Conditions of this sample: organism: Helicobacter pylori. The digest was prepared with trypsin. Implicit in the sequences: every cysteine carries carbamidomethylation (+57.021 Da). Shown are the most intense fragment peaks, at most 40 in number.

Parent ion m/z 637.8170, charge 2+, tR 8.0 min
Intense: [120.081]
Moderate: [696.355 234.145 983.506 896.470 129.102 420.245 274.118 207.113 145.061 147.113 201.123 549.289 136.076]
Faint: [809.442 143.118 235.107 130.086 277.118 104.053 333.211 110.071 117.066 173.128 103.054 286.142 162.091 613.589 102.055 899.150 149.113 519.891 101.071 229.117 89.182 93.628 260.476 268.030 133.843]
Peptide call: GSFSSLFESVSK, secure, 99%
Molecular formula: C57H87N13O20
Theoretical neutral mass: 1273.6190 Da
Explained intensity: 87%
Bond coverage: 10 of 11
Residues whose order the peaks leave open: G1-S2
Peaks accounted for: 102.055 [imm E] | 117.066 [a2] | 120.081 [imm F] | 129.102 [y1-18] | 130.086 [y1-17] | 145.061 [b2] | 147.113 [y1] | 173.128 [internal SL-28] | 201.123 [internal SL] | 207.113 [internal SF-28] | 234.145 [y2] | 235.107 [internal SF] | 274.118 [b3-18] | 277.118 [internal FE] | 333.211 [y3] | 420.245 [y4] | 549.289 [y5] | 696.355 [y6] | 809.442 [y7] | 896.470 [y8] | 983.506 [y9]